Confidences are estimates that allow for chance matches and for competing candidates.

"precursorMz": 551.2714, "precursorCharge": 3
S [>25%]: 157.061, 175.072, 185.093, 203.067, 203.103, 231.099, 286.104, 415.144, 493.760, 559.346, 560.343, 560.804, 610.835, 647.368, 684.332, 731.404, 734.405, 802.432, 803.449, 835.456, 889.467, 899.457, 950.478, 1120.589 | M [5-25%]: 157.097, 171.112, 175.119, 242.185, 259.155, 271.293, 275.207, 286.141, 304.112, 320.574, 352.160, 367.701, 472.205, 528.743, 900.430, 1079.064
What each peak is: 157.097 int(VG) | 171.112 int(GL) | 175.072 a2+ | 203.067 b2+ | 203.103 int(TE-CO) | 231.099 int(TE) | 242.185 int(LK) | 275.207 y2+ | 286.104 b3-H2O+ | 286.141 int(EVG) | 304.112 b3+ | 367.701 y7++ | 415.144 b4-H2O+ | 560.343 y5+ | 560.804 y11++ | 647.368 y6+ | 684.332 b7-H2O+ | 734.405 y7+ | 835.456 y8+ | 950.478 y9+ | 1120.589 y11+
Sequence: SDTEVGLDTSSGDLKK
Match probability: 0.99
Runners-up: none in contention
PTMs: none
Chemical formula: C67H114N18O30
Matched intensity: 57%
Bonds covered: 9 of 15
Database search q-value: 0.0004
Organism: Mus musculus

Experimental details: The sample was prepared from Mus musculus. The proteins were cleaved with trypsin. The mass spectrometer used was Orbitrap Exploris 480, with HCD as the fragmentation method.